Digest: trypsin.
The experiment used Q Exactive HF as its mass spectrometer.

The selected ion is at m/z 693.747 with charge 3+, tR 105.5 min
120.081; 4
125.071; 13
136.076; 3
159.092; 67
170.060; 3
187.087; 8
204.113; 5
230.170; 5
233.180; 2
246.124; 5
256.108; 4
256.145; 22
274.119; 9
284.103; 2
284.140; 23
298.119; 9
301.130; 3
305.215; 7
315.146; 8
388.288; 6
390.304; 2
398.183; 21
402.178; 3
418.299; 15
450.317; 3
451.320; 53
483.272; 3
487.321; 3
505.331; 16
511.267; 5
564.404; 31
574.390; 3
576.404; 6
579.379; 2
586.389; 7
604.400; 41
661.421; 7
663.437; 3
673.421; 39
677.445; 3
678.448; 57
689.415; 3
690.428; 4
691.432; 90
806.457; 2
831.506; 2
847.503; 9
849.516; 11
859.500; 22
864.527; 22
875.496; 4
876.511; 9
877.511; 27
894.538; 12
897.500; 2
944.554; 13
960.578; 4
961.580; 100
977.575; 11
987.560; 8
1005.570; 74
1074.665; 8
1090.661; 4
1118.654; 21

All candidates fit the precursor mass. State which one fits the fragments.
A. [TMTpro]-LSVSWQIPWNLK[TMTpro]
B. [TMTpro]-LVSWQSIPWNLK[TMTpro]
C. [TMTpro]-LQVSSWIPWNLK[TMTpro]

(A)

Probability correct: 0.99
Explained peaks: 451.320 (y1) | 564.404 (y2) | 678.448 (y3) | 864.527 (y4) | 961.580 (y5) | 1074.665 (y6) | 418.299 (b1) | 505.331 (b2) | 604.400 (b3) | 691.432 (b4) | 877.511 (b5) | 1005.570 (b6) | 1118.654 (b7) | 661.421 (y3-NH3) | 847.503 (y4-NH3) | 944.554 (y5-NH3) | 487.321 (b2-H2O) | 586.389 (b3-H2O) | 673.421 (b4-H2O) | 859.500 (b5-H2O) | 987.560 (b6-H2O) | 390.304 (a1) | 576.404 (a3) | 663.437 (a4) | 849.516 (a5) | 977.575 (a6) | 1090.661 (a7) | 246.124 (int. SW-CO) | 256.108 (int. SW-H2O) | 256.145 (int. PW-CO) | 274.119 (int. SW) | 284.140 (int. PW) | 301.130 (int. WN) | 315.146 (int. WQ) | 398.183 (int. PWN) | 402.178 (int. SWQ) | 511.267 (int. IPWN) | 159.092 (imm. W) | 305.215 (whole tag)